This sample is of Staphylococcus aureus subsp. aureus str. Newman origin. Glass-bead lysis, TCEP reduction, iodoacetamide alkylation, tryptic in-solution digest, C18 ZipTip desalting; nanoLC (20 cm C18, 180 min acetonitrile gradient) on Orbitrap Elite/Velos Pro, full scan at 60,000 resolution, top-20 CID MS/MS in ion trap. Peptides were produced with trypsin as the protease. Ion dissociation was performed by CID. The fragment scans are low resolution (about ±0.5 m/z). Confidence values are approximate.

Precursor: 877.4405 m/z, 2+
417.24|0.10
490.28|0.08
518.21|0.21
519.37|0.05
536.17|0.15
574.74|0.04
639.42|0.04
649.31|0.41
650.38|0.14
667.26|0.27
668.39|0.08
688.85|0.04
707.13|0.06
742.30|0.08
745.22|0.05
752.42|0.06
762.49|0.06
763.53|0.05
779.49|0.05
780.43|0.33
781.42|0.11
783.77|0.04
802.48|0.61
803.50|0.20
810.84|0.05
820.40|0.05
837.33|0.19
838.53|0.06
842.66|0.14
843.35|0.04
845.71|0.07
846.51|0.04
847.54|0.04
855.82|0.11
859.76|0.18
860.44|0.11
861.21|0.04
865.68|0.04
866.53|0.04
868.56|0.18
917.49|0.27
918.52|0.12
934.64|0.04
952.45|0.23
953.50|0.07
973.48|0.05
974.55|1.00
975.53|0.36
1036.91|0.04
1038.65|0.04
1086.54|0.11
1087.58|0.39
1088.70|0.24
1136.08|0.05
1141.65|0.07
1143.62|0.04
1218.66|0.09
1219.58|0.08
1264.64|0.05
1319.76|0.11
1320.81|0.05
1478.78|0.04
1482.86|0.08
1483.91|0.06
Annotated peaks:
490.28 → y4
802.48 → y7 +PSQ
917.49 → y8 +D
974.55 → y9 +G
1087.58 → y10 +I
1218.66 → y11 +M
1319.76 → y12 +T
1482.86 → y13 +Y
536.17 → b4
667.26 → b5 +M
780.43 → b6 +I
837.33 → b7 +G
952.45 → b8 +D
1264.64 → b11 +PSQ
1478.78 → b13 +TI
417.24 → b3-18
518.21 → b4-18
649.31 → b5-18
762.49 → b6-18
639.42 → a5
752.42 → a6
868.56 → p-18^2+
519.37 → b4-18 isotope
650.38 → b5-18 isotope
668.39 → b5 isotope
781.42 → b6 isotope
803.50 → y7 isotope
838.53 → b7 isotope
918.52 → y8 isotope
953.50 → b8 isotope
975.53 → y9 isotope
1088.70 → y10 isotope
1219.58 → y11 isotope
1320.81 → y12 isotope
1483.91 → y13 isotope
Peptide call: [Carbamidomethyl]-ITYTMIGDPSQTITR
Probability: 0.70
Next best: other (prob. 0.30)
Neutral mass: 1752.866 Da